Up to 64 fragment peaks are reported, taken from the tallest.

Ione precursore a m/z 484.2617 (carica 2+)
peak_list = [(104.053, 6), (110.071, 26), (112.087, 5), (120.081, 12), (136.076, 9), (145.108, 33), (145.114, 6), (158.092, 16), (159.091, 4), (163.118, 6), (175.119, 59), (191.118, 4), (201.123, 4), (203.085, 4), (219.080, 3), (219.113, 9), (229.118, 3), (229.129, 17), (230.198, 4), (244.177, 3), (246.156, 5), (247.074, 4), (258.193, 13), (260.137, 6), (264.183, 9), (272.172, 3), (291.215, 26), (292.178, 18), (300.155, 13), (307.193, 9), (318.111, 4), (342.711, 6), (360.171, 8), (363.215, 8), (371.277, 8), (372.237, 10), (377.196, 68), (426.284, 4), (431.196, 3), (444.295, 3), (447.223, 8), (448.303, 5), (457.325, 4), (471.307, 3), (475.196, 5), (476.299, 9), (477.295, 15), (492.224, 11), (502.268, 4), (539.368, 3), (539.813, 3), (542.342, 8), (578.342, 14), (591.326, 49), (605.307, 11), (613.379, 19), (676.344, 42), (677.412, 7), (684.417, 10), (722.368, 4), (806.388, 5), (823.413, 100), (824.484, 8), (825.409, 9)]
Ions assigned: y1 at 175.119; y2 at 246.156; y3 at 377.196; y4 at 492.224; y5 at 605.307; y6 at 676.344; b1 at 292.178; b2 at 363.215; b3 at 476.299; b4 at 591.326; b5 at 722.368; y1-NH3 at 158.092; y2-NH3 at 229.129; y3-NH3 at 360.171; y4-NH3 at 475.196; a1 at 264.183; a3 at 448.303; int. LD-CO at 201.123; int. MA at 203.085; int. DM-CO at 219.080; int. LD at 229.118; int. DM at 247.074; int. ALD at 300.155; int. DMA at 318.111; int. ALDM at 431.196; M immonium at 104.053; R-NH3 immonium at 112.087; F immonium at 120.081; whole tag at 145.108
Match: (+144.10)-FALDMAR
How sure: high, 99%
Molecular formula: C40[13C]3H70N11[15N]O11S | Calculated mass: 966.5079 Da | Explained intensity: 54% | Backbone bonds with an ion: 6 of 6 | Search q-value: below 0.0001 | Protein's organism: Mus musculus | Observed mass: 966.509 Da

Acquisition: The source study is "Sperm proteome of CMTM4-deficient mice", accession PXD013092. The biological source of the sample is Mus musculus. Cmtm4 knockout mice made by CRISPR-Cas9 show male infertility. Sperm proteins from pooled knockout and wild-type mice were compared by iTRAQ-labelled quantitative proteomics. Enzyme used for proteolysis: trypsin. Instrument = Q Exactive.